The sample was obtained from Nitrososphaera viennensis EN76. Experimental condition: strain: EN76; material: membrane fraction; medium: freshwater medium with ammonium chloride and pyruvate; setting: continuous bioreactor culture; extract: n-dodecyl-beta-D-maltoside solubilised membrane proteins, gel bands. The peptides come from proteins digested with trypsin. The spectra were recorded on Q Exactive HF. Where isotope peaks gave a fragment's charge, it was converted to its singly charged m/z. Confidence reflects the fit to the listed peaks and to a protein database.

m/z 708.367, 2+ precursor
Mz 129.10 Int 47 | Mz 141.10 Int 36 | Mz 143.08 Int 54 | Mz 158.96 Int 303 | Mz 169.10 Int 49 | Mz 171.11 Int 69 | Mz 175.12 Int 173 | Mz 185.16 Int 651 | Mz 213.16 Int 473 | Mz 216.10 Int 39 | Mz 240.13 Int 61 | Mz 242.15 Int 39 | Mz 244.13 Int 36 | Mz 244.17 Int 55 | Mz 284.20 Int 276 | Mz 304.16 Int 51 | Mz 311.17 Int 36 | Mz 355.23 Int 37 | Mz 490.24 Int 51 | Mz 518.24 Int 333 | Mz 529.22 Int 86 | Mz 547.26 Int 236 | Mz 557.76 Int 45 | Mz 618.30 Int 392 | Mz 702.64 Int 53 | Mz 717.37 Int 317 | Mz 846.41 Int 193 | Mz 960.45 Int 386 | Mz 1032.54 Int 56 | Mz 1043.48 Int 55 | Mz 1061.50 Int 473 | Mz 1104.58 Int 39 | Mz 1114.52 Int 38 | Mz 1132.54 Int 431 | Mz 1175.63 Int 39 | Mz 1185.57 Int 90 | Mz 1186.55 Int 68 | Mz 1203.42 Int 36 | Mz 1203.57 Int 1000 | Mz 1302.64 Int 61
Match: IVAATNEVAGWER, probability 0.99
Elemental formula: C62H98N18O20; Theoretical neutral mass: 1414.7205 Da; Explained intensity: 82%; Bonds covered: 12 of 12; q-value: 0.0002; Source protein: tRNA (guanine(46)-N(7))-methyltransferase (NVIE_015460, A0A060HKM2); Taxon: Nitrososphaera viennensis
Marked peaks:
1203.57,y11
185.16,a2
213.16,b2
1061.50,y9
1132.54,y10
618.30,y5
960.45,y8
717.37,y6
284.20,b3
547.26,y4
846.41,y7
175.12,y1
1185.57,y11-H2O
171.11,internal-VA
1186.55,y11-NH3
1302.64,y12
143.08,internal-AA
304.16,y2
490.24,y3
557.76,y10-H2O++
216.10,internal-TN
242.15,internal-VAA
1114.52,y10-H2O
355.23,b4
244.13,internal-AAT